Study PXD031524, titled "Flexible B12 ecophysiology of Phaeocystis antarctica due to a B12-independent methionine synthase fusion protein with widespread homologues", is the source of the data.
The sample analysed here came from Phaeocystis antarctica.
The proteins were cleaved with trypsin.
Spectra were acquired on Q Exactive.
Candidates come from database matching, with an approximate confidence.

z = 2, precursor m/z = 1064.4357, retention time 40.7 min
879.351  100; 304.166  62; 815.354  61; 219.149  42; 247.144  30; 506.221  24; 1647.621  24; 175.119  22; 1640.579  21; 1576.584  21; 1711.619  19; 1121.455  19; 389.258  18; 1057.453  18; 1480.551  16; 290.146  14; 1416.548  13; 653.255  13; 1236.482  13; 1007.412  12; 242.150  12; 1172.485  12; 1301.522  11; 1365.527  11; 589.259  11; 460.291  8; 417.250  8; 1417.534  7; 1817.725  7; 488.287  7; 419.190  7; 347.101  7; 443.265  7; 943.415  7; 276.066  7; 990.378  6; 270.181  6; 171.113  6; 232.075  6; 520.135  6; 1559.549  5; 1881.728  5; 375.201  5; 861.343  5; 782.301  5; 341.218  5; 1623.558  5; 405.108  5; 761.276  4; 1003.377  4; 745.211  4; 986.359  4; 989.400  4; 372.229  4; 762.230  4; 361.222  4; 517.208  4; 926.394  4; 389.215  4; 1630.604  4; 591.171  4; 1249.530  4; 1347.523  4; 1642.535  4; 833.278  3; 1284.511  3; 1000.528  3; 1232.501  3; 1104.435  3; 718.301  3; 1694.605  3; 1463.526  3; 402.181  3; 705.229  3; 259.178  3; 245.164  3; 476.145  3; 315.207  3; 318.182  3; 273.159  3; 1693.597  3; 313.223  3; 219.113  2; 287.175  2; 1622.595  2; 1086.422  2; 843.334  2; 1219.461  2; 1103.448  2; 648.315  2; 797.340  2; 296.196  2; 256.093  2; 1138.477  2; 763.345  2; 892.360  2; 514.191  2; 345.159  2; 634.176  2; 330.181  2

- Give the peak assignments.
  175.12 y1; 290.15 y2; 419.19 y3; 506.22 y4; 653.26 y5; 782.30 y6; 879.35 y7; 1236.48 y10; 1365.53 y11; 1480.55 y12; 1640.58 y13; 1711.62 y14; 1881.73 y16; 247.14 b2; 304.17 b3; 417.25 b4; 488.29 b5; 648.32 b6; 763.35 b7; 1007.41 b9; 1121.46 b10; 589.26 y5-CH4SO; 718.30 y6-CH4SO; 815.35 y7-CH4SO; 861.34 y7-H2O; 943.42 y8-CH4SO; 990.38 y8-NH3; 1057.45 y9-CH4SO; 1172.49 y10-CH4SO; 1219.46 y10-NH3; 1301.52 y11-CH4SO; 1347.52 y11-H2O; 1416.55 y12-CH4SO; 1463.53 y12-NH3; 1576.58 y13-CH4SO; 1623.56 y13-NH3; 1647.62 y14-CH4SO; 1693.60 y14-H2O; 1694.61 y14-NH3; 1817.73 y16-CH4SO; 989.40 b9-H2O; 1103.45 b10-H2O; 1104.44 b10-NH3; 1232.50 b11-NH3; 219.15 a2; 389.26 a4; 460.29 a5; 171.11 internal GL; 232.08 internal AC(cam); 242.15 internal GLA; 270.18 internal VGL; 276.07 internal C(cam)D; 341.22 internal VGLA; 345.16 internal LAC(cam); 347.10 internal AC(cam)D; 402.18 internal GLAC(cam); 405.11 internal C(cam)DE; 476.15 internal AC(cam)DE; 520.14 internal C(cam)DED

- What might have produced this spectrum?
  FVGLAC(cam)DEDNQPEM(ox)SEDR 99%

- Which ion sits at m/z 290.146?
  The peak at m/z 290.146 is y2: the last 2 residues (DR), charge 1+.

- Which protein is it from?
  Flavodoxin-like domain-containing protein (PANT1444_LOCUS19329, A0A6T7TZC0), residues 172 to 189.